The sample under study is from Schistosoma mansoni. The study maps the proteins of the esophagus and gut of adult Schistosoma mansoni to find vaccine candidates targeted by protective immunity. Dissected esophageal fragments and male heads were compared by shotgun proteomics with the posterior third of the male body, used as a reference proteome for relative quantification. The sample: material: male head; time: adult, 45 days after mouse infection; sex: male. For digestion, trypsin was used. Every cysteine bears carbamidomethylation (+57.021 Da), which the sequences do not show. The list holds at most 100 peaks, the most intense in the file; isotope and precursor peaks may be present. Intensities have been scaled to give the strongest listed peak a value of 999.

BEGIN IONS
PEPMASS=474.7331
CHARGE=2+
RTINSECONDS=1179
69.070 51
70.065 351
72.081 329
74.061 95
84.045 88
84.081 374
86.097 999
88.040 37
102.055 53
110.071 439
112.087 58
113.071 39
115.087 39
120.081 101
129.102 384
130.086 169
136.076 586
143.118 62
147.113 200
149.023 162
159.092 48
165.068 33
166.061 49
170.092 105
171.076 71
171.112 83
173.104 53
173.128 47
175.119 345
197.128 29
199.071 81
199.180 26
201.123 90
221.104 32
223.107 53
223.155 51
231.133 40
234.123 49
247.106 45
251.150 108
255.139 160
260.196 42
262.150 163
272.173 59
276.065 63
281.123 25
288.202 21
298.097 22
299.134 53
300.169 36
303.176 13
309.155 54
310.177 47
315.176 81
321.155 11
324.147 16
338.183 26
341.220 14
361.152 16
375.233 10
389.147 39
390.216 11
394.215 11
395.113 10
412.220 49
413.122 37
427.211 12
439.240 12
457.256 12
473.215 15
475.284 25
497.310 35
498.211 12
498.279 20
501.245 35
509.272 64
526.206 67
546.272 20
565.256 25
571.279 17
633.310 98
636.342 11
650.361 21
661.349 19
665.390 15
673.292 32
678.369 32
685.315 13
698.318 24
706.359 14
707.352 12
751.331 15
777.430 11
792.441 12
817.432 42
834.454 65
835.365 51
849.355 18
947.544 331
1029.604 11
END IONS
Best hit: LHCDIYK (prob. 0.98)
PTMs: only the fixed ones | Elemental formula: C42H65N11O12S | Calculated mass: 947.4535 Da | Observed mass: 947.452 Da | Residues the ladder does not order: C3-D4
Identified fragments: imm(K-NH3) 84.081, imm(L/I) 86.097, imm(D) 88.040, imm(H) 110.071, y1-H2O 129.102, y1-NH3 130.086, imm(Y) 136.076, y1 147.113, a2 223.155, b2 251.150, y2 310.177, int(CDI) 389.147, int(HCD) 413.122, a4 498.211, b4 526.206, y5 698.318, y6 835.365